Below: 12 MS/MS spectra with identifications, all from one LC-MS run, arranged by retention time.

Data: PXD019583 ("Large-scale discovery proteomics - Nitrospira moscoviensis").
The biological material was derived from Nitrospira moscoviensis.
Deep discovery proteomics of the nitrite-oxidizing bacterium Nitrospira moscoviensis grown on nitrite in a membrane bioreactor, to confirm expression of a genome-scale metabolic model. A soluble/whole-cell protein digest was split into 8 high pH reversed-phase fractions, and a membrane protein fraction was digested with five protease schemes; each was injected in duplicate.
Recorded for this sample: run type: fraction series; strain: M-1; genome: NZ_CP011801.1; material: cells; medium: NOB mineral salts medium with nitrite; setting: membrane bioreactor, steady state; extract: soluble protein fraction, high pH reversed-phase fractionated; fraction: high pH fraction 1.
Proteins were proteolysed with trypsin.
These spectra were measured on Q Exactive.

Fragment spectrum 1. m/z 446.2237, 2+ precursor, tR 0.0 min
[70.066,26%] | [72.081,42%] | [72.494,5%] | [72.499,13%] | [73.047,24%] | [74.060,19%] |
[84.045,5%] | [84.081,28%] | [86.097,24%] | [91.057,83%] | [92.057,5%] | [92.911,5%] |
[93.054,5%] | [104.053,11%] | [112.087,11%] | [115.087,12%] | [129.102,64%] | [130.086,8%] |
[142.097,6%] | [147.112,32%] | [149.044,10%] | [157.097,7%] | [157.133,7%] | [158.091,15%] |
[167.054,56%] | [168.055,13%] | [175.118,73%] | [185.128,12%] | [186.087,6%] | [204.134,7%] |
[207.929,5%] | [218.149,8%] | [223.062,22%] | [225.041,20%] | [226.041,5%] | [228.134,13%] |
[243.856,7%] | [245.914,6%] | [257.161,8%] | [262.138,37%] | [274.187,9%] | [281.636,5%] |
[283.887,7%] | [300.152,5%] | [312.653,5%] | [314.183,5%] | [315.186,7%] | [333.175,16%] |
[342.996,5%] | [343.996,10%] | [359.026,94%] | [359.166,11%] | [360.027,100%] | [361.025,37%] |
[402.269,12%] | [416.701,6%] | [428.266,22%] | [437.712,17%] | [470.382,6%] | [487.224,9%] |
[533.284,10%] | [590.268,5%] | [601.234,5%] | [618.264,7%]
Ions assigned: 175.118 -> y1+ +R, 274.187 -> y2+ +V, 533.284 -> y4+ +QM, 359.166 -> b3+ +RSD, 487.224 -> b4+ +Q, 618.264 -> b5+ +M, 158.091 -> y1-NH3+, 257.161 -> y2-NH3+, 601.234 -> b5-NH3+, 590.268 -> a5+, 437.712 -> precursor-NH3++, 72.081 -> imm. V, 84.045 -> imm. Q-NH3, 104.053 -> imm. M, 112.087 -> imm. R-NH3
Shortlist:
1. RSDQMVR (95%)
Theoretical neutral mass: 890.4392 Da
Precursor mass error: -7.2 ppm
Protein match: Large ribosomal subunit protein uL1 (rplA, A0A0K2G9K8)

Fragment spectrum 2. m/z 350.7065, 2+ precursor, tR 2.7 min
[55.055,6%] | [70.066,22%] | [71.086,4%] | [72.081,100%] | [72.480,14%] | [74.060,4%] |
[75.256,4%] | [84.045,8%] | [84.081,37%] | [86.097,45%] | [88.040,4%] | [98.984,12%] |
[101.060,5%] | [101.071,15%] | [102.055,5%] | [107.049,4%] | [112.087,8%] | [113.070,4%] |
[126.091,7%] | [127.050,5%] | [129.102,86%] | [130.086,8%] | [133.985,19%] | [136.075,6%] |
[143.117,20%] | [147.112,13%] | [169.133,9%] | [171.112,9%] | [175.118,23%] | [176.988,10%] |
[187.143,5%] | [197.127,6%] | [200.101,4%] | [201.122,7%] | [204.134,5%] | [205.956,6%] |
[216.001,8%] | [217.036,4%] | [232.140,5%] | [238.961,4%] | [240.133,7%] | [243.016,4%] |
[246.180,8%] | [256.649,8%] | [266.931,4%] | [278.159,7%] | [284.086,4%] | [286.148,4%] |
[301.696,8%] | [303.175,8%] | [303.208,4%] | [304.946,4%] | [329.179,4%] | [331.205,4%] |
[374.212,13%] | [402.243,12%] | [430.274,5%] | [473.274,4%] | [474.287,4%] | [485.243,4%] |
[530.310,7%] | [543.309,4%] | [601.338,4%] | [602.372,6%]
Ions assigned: 175.118 -> y1+ +R, 232.140 -> y2+ +G, 331.205 -> y3+ +V, 402.243 -> y4+ +A, 601.338 -> y6+ +AQ, 171.112 -> b2+ +VA, 143.117 -> a2+, 72.081 -> imm. V, 84.045 -> imm. Q-NH3, 101.071 -> imm. Q, 112.087 -> imm. R-NH3
Shortlist:
1. VAQAVGR (98%)
Theoretical neutral mass: 699.4028 Da
Precursor mass error: -6.2 ppm
Protein match: ABC-type transport system periplasmic binding protein (NITMOv2_1427, A0A0K2GAE3)

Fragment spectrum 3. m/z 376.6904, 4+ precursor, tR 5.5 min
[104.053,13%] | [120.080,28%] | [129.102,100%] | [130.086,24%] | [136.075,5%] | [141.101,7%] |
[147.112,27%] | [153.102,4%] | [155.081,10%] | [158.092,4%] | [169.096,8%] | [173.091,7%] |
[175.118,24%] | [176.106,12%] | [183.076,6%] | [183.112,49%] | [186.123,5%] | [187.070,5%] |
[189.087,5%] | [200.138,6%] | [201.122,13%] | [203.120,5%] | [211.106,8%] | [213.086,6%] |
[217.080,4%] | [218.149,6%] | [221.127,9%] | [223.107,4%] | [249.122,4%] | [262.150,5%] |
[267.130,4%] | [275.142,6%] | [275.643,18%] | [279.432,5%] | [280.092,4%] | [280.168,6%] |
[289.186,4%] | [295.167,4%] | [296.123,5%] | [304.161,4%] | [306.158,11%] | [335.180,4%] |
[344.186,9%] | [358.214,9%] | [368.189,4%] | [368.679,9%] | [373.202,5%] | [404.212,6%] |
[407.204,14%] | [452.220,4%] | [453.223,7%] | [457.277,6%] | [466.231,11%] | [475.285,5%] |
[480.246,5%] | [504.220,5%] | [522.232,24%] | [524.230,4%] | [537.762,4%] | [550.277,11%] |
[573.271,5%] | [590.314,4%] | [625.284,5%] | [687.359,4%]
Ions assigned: 147.112 -> y1+ +K, 218.149 -> y2+ +A, 289.186 -> y3+ +A, 404.212 -> y4+ +D, 295.167 -> y6++ +GK, 573.271 -> y12++, 129.102 -> y1-H2O+, 130.086 -> y1-NH3+, 200.138 -> y2-H2O+, 201.122 -> y2-NH3+, 203.120 -> a2+, 104.053 -> imm. M
Shortlist:
1. MVKPAESGDGKDAAK (90%)
Theoretical neutral mass: 1502.7399 Da
Precursor mass error: -4.9 ppm
Protein match: ATP-dependent Clp protease proteolytic subunit (clpP, A0A0K2G6Z7)

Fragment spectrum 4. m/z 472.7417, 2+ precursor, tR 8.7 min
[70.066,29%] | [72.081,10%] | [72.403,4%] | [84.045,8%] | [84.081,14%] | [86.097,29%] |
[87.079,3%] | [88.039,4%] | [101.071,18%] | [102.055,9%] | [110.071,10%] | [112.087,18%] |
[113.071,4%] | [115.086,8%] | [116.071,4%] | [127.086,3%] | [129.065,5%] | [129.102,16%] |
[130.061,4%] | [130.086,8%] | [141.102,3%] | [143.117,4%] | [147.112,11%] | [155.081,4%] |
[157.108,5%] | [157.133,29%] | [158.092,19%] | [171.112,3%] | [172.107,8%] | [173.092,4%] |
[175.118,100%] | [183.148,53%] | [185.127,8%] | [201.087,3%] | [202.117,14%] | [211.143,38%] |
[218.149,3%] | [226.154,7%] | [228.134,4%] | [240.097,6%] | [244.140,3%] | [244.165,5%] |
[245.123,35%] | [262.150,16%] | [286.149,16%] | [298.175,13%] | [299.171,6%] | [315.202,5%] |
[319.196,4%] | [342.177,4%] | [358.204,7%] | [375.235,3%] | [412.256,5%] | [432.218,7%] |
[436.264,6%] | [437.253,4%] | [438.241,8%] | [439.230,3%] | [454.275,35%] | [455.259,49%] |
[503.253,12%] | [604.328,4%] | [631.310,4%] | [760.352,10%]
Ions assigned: 175.118 -> y1+ +R, 432.218 -> y4+ +GAE, 503.253 -> y5+ +A, 631.310 -> y6+ +Q, 760.352 -> y7+ +E, 185.127 -> b2+ +AI, 157.108 -> y1-H2O+, 158.092 -> y1-NH3+, 286.149 -> y2-H2O+, 157.133 -> a2+, 84.045 -> imm. E-H2O, 86.097 -> imm. L/I, 101.071 -> imm. Q, 102.055 -> imm. E, 112.087 -> imm. R-NH3
Shortlist:
1. AIEQAGAER (90%)
2. ALEQAGAER (5%)
The sequence fits with Ile and with Leu.
Theoretical neutral mass: 943.4723 Da
Precursor mass error: -3.7 ppm

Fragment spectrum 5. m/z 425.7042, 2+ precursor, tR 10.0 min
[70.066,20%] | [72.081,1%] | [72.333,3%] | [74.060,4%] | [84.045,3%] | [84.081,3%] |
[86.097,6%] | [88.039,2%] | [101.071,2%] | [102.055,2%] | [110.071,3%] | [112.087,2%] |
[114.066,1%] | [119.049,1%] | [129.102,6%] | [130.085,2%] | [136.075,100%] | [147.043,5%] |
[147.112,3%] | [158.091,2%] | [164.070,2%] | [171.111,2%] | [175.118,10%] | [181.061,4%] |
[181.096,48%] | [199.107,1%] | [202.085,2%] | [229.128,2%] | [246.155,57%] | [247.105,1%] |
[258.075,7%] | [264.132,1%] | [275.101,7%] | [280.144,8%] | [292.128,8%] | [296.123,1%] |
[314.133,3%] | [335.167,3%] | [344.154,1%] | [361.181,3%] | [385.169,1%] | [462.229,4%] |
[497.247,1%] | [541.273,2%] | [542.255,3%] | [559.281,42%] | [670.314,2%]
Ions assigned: 175.118 -> y1+ +R, 246.155 -> y2+ +A, 361.181 -> y3+ +D, 462.229 -> y4+ +T, 559.281 -> y5+ +P, 280.144 -> y5++, 292.128 -> b2+ +YQ, 158.091 -> y1-NH3+, 229.128 -> y2-NH3+, 344.154 -> y3-NH3+, 541.273 -> y5-H2O+, 542.255 -> y5-NH3+, 670.314 -> y6-NH3+, 335.167 -> y6-H2O++, 275.101 -> b2-NH3+, 264.132 -> a2+, 171.111 -> int(PT-CO), 181.096 -> int(PT-H2O), 199.107 -> int(PT), 296.123 -> int(PTD-H2O), 314.133 -> int(PTD), 385.169 -> int(PTDA), 70.066 -> imm. P, 74.060 -> imm. T, 84.045 -> imm. Q-NH3, 88.039 -> imm. D, 101.071 -> imm. Q, 112.087 -> imm. R-NH3, 136.075 -> imm. Y
Shortlist:
1. YQPTDAR (99%)
Theoretical neutral mass: 849.3981 Da
Precursor mass error: -5.0 ppm
Protein match: histidine kinase (NITMOv2_0569, A0A0K2G7U8)

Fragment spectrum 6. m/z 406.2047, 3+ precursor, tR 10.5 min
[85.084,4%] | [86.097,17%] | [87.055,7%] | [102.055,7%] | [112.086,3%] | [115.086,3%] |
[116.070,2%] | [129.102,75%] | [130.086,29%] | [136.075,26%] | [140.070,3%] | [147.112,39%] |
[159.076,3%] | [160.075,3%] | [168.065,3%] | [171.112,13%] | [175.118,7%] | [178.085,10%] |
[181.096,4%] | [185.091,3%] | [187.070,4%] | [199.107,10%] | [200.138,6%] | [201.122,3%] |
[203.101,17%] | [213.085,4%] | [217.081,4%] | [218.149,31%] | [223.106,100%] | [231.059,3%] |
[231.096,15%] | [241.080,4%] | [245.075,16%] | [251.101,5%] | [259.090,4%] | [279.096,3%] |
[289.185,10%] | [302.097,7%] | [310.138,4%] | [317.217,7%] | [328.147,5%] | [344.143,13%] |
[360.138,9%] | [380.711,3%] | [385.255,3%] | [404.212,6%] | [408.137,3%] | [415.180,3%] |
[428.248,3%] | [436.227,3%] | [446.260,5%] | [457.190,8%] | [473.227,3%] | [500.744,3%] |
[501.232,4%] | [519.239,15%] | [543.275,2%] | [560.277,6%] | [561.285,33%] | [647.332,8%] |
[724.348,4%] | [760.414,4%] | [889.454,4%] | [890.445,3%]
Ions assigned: 147.112 -> y1+ +K, 218.149 -> y2+ +A, 289.185 -> y3+ +A, 404.212 -> y4+ +D, 519.239 -> y5+ +D, 647.332 -> y6+ +K, 760.414 -> y7+ +L, 380.711 -> y7++, 889.454 -> y8+ +E, 560.277 -> y10++ +TE, 199.107 -> b2+ +PT, 328.147 -> b3+ +E, 457.190 -> b4+ +E, 129.102 -> y1-H2O+, 130.086 -> y1-NH3+, 200.138 -> y2-H2O+, 201.122 -> y2-NH3+, 501.232 -> y5-H2O+, 436.227 -> y8-H2O++, 500.744 -> y9-H2O++, 181.096 -> b2-H2O+, 310.138 -> b3-H2O+, 171.112 -> a2+, 302.097 -> int(DDA), 360.138 -> int(TEE), 86.097 -> imm. L/I, 102.055 -> imm. E
Shortlist:
1. PTEELKDDAAK (99%)
Theoretical neutral mass: 1215.5983 Da
Precursor mass error: -4.9 ppm
Protein match: Acetylornithine aminotransferase (argD, A0A0K2G7C3)

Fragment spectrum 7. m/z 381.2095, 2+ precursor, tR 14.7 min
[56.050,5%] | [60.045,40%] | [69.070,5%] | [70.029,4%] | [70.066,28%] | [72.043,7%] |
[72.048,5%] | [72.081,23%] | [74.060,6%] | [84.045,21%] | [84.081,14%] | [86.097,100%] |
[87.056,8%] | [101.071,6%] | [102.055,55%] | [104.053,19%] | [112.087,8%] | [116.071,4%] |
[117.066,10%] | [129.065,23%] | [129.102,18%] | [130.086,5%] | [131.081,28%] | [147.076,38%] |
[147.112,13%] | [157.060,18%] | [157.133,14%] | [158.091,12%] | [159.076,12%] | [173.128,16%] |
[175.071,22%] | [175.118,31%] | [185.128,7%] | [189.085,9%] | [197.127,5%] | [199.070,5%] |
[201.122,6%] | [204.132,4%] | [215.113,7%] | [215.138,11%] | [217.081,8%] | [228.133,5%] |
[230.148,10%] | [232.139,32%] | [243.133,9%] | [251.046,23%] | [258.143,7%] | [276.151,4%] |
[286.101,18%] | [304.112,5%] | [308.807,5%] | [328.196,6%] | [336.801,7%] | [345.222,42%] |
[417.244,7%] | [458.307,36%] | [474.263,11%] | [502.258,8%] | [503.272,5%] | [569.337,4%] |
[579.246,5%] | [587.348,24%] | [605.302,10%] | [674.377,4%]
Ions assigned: 175.118 -> y1+ +R, 232.139 -> y2+ +G, 345.222 -> y3+ +I, 458.307 -> y4+ +L, 587.348 -> y5+ +E, 674.377 -> y6+ +S, 175.071 -> b2+ +SS, 304.112 -> b3+ +E, 158.091 -> y1-NH3+, 215.113 -> y2-NH3+, 328.196 -> y3-NH3+, 569.337 -> y5-H2O+, 157.060 -> b2-H2O+, 286.101 -> b3-H2O+, 60.045 -> a1+, 147.076 -> a2+, 189.085 -> int(SE-CO), 199.070 -> int(SE-H2O), 215.138 -> int(EL-CO), 217.081 -> int(SE), 243.133 -> int(EL), 84.045 -> imm. E-H2O, 86.097 -> imm. L/I, 102.055 -> imm. E, 112.087 -> imm. R-NH3
Shortlist:
1. SSELIGR (99%)
Theoretical neutral mass: 760.4079 Da
Precursor mass error: -4.6 ppm
Protein match: UDP-glucose/GDP-mannose dehydrogenase family protein (NITMOv2_3370, A0A0K2GGL3)

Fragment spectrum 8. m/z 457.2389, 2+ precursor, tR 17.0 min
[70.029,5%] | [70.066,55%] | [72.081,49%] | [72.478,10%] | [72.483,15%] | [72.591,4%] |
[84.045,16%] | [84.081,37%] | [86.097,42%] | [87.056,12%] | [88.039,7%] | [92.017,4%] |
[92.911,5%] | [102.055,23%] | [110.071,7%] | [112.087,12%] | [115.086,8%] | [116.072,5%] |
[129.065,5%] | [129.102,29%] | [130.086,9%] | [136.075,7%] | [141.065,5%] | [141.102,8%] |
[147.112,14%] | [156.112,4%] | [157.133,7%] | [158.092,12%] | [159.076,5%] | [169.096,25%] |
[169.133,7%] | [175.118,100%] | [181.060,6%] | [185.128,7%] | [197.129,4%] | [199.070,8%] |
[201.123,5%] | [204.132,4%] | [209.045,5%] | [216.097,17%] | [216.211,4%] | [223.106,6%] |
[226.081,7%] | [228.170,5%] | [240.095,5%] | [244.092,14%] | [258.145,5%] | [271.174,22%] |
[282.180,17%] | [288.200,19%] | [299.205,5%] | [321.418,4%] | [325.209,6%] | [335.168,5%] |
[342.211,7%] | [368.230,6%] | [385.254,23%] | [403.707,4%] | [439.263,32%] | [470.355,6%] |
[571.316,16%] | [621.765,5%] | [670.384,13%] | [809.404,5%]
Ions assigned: 175.118 -> y1+ +R, 288.200 -> y2+ +I, 385.254 -> y3+ +P, 571.316 -> y5+ +GE, 670.384 -> y6+ +V, 244.092 -> b2+ +NE, 158.092 -> y1-NH3+, 271.174 -> y2-NH3+, 368.230 -> y3-NH3+, 226.081 -> b2-H2O+, 87.056 -> a1+, 216.097 -> a2+, 70.066 -> imm. P, 72.081 -> imm. V, 84.045 -> imm. E-H2O, 86.097 -> imm. L/I, 102.055 -> imm. E, 112.087 -> imm. R-NH3
Shortlist:
1. NEVGEPIR (95%)
Theoretical neutral mass: 912.4665 Da
Precursor mass error: -3.6 ppm
Protein match: histidine kinase (NITMOv2_2688, A0A0K2GDR7)

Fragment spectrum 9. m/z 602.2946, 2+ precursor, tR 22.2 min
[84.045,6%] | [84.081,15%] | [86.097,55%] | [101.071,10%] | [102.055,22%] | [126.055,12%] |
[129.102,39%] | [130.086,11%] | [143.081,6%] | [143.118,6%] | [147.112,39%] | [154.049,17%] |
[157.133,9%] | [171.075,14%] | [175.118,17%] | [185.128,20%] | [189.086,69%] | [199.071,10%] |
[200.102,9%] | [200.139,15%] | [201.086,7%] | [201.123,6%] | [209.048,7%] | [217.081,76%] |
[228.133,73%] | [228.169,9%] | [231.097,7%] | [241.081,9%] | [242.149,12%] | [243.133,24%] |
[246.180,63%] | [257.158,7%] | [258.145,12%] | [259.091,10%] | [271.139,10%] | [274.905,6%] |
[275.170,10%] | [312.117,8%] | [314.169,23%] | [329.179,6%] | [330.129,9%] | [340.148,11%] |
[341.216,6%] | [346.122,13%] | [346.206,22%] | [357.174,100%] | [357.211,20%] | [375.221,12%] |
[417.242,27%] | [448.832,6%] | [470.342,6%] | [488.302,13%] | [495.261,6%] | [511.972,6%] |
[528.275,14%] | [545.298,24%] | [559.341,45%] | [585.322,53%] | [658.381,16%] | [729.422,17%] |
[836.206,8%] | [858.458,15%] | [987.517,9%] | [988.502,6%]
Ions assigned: 147.112 -> y1+ +K, 275.170 -> y2+ +Q, 346.206 -> y3+ +A, 417.242 -> y4+ +A, 545.298 -> y5+ +Q, 658.381 -> y6+ +L, 729.422 -> y7+ +A, 858.458 -> y8+ +E, 987.517 -> y9+ +E, 217.081 -> b2+ +SE, 346.122 -> b3+ +E, 129.102 -> y1-H2O+, 130.086 -> y1-NH3+, 257.158 -> y2-H2O+, 258.145 -> y2-NH3+, 329.179 -> y3-NH3+, 528.275 -> y5-NH3+, 199.071 -> b2-H2O+, 189.086 -> a2+, 271.139 -> int(QAA), 312.117 -> int(EEA-H2O), 314.169 -> int(EAL), 330.129 -> int(EEA), 84.045 -> imm. E-H2O, 84.081 -> imm. K-NH3, 86.097 -> imm. L/I, 101.071 -> imm. Q, 102.055 -> imm. E
Shortlist:
1. SEEEALQAAQK (99%)
Theoretical neutral mass: 1202.5779 Da
Precursor mass error: -2.7 ppm
Protein match: Biotin carboxylase (accC, A0A0K2GCB2)

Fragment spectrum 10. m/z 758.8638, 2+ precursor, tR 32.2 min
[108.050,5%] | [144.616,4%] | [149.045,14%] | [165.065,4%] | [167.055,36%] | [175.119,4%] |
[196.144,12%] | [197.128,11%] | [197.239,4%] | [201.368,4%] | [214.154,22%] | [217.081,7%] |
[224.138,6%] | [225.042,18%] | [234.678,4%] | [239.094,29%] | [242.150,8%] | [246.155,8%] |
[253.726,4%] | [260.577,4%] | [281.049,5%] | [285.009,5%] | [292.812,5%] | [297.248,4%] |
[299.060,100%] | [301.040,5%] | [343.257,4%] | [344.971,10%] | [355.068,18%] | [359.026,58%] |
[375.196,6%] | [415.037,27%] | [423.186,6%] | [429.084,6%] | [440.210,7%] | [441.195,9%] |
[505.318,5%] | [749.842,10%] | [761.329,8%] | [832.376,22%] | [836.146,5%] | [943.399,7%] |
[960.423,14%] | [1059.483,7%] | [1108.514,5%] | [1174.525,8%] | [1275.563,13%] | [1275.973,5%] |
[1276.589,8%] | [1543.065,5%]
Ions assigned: 175.119 -> y1+ +R, 246.155 -> y2+ +A, 375.196 -> y3+ +E, 761.329 -> y6+ +QEE, 832.376 -> y7+ +A, 960.423 -> y8+ +Q, 1059.483 -> y9+ +V, 1174.525 -> y10+ +D, 1275.563 -> y11+ +T, 242.150 -> b2+ +QL, 943.399 -> y8-NH3+, 224.138 -> b2-H2O+, 440.210 -> b4-H2O+, 441.195 -> b4-NH3+, 214.154 -> a2+, 749.842 -> precursor-H2O++
Shortlist:
1. QLTDVQAQEEEAR (99%)
Theoretical neutral mass: 1515.7165 Da
Precursor mass error: -2.3 ppm
Protein match: Putative transmembrane signal transduction receptor and sigma-54 dependent response regulator (NITMOv2_0792, A0A0K2G9E2)

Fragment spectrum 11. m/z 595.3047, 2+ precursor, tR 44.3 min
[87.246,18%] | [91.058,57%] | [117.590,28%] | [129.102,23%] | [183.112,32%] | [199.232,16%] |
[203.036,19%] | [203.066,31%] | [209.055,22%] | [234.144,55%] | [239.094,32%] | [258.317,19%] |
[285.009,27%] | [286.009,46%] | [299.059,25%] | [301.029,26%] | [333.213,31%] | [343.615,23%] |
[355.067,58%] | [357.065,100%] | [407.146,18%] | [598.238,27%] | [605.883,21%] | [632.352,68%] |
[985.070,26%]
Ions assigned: 234.144 -> y2+ +SK, 333.213 -> y3+ +V, 632.352 -> y6+ +GIE, 129.102 -> y1-H2O+, 598.238 -> b6-NH3+
Shortlist:
1. QVSDQGIEVSK (90%)
Theoretical neutral mass: 1188.5986 Da
Precursor mass error: -3.2 ppm
Protein match: Uncharacterized protein (NITMOv2_3600, A0A0K2GHA6)

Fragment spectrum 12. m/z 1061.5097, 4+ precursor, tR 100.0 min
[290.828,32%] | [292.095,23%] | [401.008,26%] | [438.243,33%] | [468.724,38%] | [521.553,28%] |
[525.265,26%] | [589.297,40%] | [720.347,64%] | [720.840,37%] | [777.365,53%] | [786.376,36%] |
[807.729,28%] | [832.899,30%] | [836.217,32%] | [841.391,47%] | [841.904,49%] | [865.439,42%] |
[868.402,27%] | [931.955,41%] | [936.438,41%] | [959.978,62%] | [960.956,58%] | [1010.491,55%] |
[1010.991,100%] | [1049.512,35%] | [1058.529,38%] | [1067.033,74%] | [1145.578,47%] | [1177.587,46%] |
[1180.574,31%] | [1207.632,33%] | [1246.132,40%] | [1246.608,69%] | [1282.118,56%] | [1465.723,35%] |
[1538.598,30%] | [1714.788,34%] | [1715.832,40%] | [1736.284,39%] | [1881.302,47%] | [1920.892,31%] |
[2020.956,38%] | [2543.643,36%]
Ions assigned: 865.439 -> y7+, 1207.632 -> y10+ +SVR, 959.978 -> y16++, 1010.491 -> y17++ +T, 1067.033 -> y18++ +I, 1246.132 -> y22++, 936.438 -> b7+, 468.724 -> b7++, 1049.512 -> b8+ +L, 525.265 -> b8++, 1177.587 -> b9+ +Q, 589.297 -> b9++, 720.347 -> b11++ +FD, 777.365 -> b12++ +N, 841.391 -> b13++ +Q, 1058.529 -> y18-NH3++, 832.899 -> b13-NH3++, 868.402 -> b14-NH3++, 1010.991 -> y17++ isotope
Shortlist:
1. INTHWHFLQFDNQASDGVITGFSYEQSVRPFTMLEK (90%)
Theoretical neutral mass: 4242.0269 Da
Precursor mass error: -4.1 ppm
Protein match: Plastocyanin-like domain-containing protein (NITMOv2_3660, A0A0K2GHG0)